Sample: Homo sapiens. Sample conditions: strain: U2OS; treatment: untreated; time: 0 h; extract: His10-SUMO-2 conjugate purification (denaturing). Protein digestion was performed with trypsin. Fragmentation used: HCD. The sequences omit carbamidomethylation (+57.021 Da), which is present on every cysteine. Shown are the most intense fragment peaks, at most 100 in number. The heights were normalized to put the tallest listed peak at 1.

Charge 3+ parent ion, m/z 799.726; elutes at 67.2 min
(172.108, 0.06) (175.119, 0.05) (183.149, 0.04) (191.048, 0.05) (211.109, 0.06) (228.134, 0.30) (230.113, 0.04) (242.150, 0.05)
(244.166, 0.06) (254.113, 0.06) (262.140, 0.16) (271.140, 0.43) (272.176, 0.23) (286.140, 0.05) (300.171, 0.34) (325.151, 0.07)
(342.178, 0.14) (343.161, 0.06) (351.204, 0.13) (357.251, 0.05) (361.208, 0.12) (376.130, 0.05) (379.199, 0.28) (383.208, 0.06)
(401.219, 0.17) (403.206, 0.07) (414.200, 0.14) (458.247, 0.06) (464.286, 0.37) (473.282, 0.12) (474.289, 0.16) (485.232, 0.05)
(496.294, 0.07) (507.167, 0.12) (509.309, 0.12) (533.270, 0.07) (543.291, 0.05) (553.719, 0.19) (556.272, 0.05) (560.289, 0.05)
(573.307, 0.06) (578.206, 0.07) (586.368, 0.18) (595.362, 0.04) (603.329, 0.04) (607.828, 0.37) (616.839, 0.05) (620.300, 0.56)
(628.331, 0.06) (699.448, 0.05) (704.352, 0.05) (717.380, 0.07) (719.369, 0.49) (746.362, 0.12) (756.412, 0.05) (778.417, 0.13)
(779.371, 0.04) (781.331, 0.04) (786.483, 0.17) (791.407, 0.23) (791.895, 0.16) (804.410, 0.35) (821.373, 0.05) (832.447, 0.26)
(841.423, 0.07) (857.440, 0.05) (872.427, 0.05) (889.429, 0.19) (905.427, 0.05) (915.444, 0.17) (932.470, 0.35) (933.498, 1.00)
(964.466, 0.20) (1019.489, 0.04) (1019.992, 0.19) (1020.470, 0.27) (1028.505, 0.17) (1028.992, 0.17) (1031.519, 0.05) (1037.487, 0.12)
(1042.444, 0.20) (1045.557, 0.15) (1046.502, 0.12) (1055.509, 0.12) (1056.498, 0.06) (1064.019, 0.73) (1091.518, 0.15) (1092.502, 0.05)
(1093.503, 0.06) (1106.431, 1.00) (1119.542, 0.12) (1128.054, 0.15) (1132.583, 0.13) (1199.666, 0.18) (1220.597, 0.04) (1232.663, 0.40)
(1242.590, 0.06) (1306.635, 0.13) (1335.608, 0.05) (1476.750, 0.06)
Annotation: 262.140 is y2 +DK, 361.208 is y3 +V, 474.289 is y4 +L, 603.329 is y5 +E, 717.380 is y6 +N, 804.410 is y7 +S, 932.470 is y8 +Q, 1045.557 is y9 +L, 1132.583 is y10 +S, 1306.635 is y12 +SS, 1476.750 is y14 +GL, 964.466 is y18²⁺, 1028.505 is y19²⁺ +Q, 1064.019 is y20²⁺ +A, 1128.054 is y21²⁺ +Q, 271.140 is b2 +(+43.01)-VQ, 342.178 is b3 +A, 1091.518 is b10, 915.444 is y8-NH3, 1019.489 is y19-H2O²⁺, 1019.992 is y19-NH3²⁺, 1055.509 is y20-NH3²⁺, 1119.542 is y21-NH3²⁺, 254.113 is b2-NH3, 325.151 is b3-NH3, 1335.608 is b13-NH3
Best match: (+43.01)-VQAQENAHGLSSSLQSNELVDK (confident)
Modifications: carbamylation on the N-terminus
Molecular formula: C98H161N31O39
Monoisotopic mass: 2396.1568 Da
Source protein: Zinc finger CCHC domain-containing protein 7 (ZCCHC7, Q8N3Z6)
Location: 110-131
Taxon: Homo sapiens
Observed mass: 2396.156 Da
Stretches of unproven order: E5-H8, G9-L10, D21-K22